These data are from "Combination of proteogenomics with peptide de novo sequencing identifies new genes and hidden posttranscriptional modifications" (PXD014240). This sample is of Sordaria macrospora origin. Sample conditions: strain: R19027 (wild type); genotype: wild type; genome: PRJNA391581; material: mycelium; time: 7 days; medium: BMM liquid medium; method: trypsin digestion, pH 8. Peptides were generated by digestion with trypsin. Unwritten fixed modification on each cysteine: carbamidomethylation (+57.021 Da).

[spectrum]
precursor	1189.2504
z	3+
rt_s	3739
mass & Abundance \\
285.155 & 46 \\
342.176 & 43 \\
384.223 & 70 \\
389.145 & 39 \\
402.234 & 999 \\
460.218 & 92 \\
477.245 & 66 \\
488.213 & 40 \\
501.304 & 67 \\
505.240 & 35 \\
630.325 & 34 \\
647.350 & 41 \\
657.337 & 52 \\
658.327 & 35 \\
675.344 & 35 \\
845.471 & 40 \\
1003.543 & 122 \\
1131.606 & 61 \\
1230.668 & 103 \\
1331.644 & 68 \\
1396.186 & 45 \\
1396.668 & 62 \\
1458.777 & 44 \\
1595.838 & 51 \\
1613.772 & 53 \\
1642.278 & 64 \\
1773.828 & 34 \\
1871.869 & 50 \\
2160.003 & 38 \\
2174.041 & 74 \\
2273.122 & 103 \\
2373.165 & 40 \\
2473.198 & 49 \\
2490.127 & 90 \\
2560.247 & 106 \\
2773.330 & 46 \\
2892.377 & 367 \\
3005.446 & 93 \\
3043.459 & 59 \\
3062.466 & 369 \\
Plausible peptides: {"VGQGYGLTETSTVVCTTSEHDIVQGTSGSLVPGTK": "good, 90%"}
PTMs: only the fixed ones; Cleavages seen: 15 of 34; Protein: Phenylacetyl-CoA ligase (SMACR_01356, A0A8S8ZUW7); Residues: 351-385; Taxon: Sordaria macrospora
Explained peaks: b3 at 285.155; b4 at 342.176; y4-H2O at 384.223; y4 at 402.234; a5 at 477.245; b5-NH3 at 488.213; y5 at 501.304; b5 at 505.240; a7 at 647.350; b7-H2O at 657.337; b7 at 675.344; y9 at 845.471; y11 at 1003.543; y12 at 1131.606; y13 at 1230.668; y15 at 1458.777; y16 at 1595.838; y21 at 2174.041; y22 at 2273.122; y25 at 2560.247; y27-NH3 at 2773.330; y30-H2O at 3043.459